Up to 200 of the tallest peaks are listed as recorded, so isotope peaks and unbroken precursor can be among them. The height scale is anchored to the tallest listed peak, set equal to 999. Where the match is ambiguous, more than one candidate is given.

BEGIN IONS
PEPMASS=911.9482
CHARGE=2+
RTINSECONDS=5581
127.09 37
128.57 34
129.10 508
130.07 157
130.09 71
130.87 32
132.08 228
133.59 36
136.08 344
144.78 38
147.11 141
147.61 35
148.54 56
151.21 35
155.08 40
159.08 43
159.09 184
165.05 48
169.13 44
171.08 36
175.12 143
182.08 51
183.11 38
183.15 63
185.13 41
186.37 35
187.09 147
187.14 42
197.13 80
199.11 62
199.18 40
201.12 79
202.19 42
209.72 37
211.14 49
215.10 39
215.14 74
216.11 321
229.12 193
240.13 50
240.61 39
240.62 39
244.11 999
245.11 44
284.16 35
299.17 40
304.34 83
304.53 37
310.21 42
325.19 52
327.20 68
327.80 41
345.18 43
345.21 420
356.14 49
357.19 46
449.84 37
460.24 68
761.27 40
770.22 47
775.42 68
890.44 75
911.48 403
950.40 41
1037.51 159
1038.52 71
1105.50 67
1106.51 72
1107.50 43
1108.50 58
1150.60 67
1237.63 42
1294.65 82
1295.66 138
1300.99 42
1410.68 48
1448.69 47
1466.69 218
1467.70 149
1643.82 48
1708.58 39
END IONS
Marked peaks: y1 +K = 147.11 | y3 +PT = 345.21 | y4 +D = 460.24 | y7 +TTI = 775.42 | y8 +D = 890.44 | y9 +F = 1037.51 | y10 +L = 1150.60 | y11 +S = 1237.63 | y12 +G = 1294.65 | y14 +GD = 1466.69 | b2 +GW = 244.11 | b3 +L = 357.19 | y1-H2O = 129.10 | y1-NH3 = 130.09 | y3-H2O = 327.20 | y14-H2O = 1448.69 | a2 = 216.11 | internal SL-H2O = 183.11 | internal TI-CO = 187.14 | internal TI-H2O = 197.13 | internal PT = 199.11 | internal SL = 201.12 | internal TI = 215.14 | internal ID = 229.12 | imm(W) = 159.09 | b2 iso1 = 245.11 | y9 iso1 = 1038.52 | y14 iso1 = 1467.70
ID: GWLGDGSLFDTTIDPTK - secure, 99%
PTMs: none; Monoisotopic mass: 1821.8785 Da; Precursor error: +1.8 ppm; Matched intensity: 55%; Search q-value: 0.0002; Precursor neutral mass: 1821.882 Da; Stretches of unproven order: G1-W2, G4-D5, T11-I13, P15-T16

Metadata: Digestion of the proteins employed trypsin. Mass spectrometer: Q Exactive.